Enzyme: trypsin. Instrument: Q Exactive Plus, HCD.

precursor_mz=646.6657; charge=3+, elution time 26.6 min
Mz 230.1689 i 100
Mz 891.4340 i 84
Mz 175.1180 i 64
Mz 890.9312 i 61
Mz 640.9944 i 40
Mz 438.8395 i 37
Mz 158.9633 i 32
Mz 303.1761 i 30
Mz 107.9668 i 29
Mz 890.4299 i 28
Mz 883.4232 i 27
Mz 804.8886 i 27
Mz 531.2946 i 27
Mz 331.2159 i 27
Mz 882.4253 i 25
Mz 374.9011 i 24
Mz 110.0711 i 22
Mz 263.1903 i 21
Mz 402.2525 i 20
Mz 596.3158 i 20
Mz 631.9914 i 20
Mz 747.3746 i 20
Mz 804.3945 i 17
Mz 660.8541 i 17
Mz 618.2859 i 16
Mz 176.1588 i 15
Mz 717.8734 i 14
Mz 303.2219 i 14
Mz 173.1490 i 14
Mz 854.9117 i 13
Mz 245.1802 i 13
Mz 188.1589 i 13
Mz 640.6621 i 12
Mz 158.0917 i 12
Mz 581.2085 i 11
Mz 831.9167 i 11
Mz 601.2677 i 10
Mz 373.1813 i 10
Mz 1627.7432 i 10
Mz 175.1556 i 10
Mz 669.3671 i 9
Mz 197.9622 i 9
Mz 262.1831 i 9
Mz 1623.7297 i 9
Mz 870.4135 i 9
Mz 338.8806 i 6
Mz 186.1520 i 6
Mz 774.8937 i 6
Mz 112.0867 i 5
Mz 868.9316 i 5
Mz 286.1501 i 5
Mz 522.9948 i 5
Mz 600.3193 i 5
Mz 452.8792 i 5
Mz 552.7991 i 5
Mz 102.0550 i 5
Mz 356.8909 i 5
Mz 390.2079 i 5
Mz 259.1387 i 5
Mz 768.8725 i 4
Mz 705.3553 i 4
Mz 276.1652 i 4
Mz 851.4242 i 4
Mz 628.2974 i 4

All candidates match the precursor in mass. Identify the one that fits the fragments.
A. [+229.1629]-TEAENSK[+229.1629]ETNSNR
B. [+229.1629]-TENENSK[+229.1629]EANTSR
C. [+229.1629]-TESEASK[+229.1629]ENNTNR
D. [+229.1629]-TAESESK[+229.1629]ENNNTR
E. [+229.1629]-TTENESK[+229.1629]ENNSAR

D
b and y ions matched in the spectrum: 4 for A, 3 for B, 11 for C, 16 for D and 4 for E.

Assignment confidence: 0.99
Peak annotations: 102.0550 -> E immonium | 112.0867 -> R-NH3 immonium | 158.0917 -> y1-NH3 | 175.1180 -> y1 | 230.1689 -> intact tag | 259.1387 -> y2-NH3 | 276.1652 -> y2 | 303.2219 -> a1 | 331.2159 -> b1 | 373.1813 -> y3-NH3 | 390.2079 -> y3 | 402.2525 -> b2 | 531.2946 -> b3 | 552.7991 -> y7(2+) | 596.3158 -> y8(2+) | 600.3193 -> b4-H2O | 601.2677 -> y5-NH3 | 618.2859 -> y5 | 640.6621 -> prec-H2O(3+) | 640.9944 -> prec-NH3(3+) | 660.8541 -> b8(2+) | 717.8734 -> b9(2+) | 747.3746 -> b5 | 768.8725 -> y11(2+) | 774.8937 -> b10(2+) | 804.3945 -> y12(2+) | 831.9167 -> b11(2+)